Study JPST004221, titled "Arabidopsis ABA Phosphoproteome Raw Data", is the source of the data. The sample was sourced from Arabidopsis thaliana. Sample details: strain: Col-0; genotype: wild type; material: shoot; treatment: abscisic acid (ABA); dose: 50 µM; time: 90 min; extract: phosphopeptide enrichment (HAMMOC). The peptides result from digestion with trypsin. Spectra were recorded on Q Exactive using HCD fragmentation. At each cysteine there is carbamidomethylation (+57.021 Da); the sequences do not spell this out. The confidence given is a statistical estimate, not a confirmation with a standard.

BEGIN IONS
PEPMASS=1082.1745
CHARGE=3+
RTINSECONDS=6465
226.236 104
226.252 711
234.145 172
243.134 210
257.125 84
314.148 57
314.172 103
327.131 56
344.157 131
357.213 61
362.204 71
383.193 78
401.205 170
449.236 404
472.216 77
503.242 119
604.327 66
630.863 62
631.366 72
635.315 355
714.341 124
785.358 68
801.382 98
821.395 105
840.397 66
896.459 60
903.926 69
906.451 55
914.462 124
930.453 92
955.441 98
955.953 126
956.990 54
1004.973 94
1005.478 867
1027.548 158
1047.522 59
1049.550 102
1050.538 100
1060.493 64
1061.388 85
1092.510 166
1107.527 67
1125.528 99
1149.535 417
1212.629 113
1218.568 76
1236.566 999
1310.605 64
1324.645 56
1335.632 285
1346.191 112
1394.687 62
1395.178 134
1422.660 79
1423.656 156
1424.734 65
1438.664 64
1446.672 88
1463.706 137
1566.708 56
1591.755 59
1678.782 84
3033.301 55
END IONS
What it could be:
1) LEASPSFS[+79.9663]LLNAQQSQQVSGSPSWWSQSK [0.55]
2) LEASPS[+79.9663]FSLLNAQQSQQVSGSPSWWSQSK [0.40]
Neutral mass: 3243.502 Da
Ion assignments (best match): y2 = 234.145, b2 = 243.134, int. QQ = 257.125, int. NAQ = 314.148, b3 = 314.172, int. QQS = 344.157, y3 = 362.204, b4-H2O = 383.193, b4 = 401.205, y4 = 449.236, int. QQSQ = 472.216, y8²⁺ = 503.242, y5 = 635.315, b7-H2O = 714.341, b8-H3PO4 = 801.382, y6 = 821.395, y16²⁺ = 903.926, b9-H3PO4 = 914.462, y8 = 1005.478, b10-H3PO4 = 1027.548, y19²⁺ = 1060.493, y9 = 1092.510, b10 = 1125.528, y10 = 1149.535, b12-H3PO4 = 1212.629, y11 = 1236.566, b12 = 1310.605, y12 = 1335.632, y25²⁺ = 1422.660, b13 = 1438.664, y13-NH3 = 1446.672, y13 = 1463.706, b14 = 1566.708, y14 = 1591.755, y15 = 1678.782